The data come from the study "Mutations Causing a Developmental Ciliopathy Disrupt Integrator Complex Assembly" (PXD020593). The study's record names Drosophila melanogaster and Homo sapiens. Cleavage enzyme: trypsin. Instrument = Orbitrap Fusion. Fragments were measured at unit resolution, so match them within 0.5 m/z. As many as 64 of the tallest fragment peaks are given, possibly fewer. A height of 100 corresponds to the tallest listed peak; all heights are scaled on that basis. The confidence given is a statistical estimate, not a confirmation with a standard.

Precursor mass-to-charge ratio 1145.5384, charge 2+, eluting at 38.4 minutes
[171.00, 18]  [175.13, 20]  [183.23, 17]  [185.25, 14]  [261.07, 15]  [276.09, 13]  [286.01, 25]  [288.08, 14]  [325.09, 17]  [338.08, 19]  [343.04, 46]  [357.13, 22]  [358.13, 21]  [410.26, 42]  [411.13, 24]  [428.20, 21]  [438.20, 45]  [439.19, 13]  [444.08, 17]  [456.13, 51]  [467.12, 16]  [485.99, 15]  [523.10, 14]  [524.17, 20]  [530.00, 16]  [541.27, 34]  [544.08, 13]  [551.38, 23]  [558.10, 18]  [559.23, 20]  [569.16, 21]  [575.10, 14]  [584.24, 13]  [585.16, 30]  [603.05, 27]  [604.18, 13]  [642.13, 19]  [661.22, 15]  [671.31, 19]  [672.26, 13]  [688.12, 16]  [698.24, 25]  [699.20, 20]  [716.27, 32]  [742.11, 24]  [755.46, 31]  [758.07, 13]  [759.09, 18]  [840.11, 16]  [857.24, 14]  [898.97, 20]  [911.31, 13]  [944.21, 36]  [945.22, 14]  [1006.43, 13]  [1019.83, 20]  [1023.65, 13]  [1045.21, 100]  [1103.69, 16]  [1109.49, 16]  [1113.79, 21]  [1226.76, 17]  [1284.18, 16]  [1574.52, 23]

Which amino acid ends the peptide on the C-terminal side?
R, arginine.

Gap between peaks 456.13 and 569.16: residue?
They sit 113.03 apart, and that matches leucine or isoleucine (L/I) (residue mass 113.08).

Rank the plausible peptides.
- LGLGDLFGPYLVTSDC(cam)DEYR, probability 99%

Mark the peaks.
| m/z | ion |
|---|---|
| 171.00 | b2 |
| 338.08 | y2 |
| 428.20 | a5 |
| 438.20 | b5-H2O |
| 439.19 | b5-H2O 13C |
| 456.13 | b5 |
| 467.12 | y3 |
| 541.27 | a6 |
| 569.16 | b6 |
| 698.24 | b7-H2O |
| 716.27 | b7 |
| 742.11 | y5 |
| 840.11 | y6-NH3 |
| 857.24 | y6 |
| 944.21 | y7 |
| 945.22 | y7 13C |
| 1045.21 | y8 |
| 1574.52 | y13 |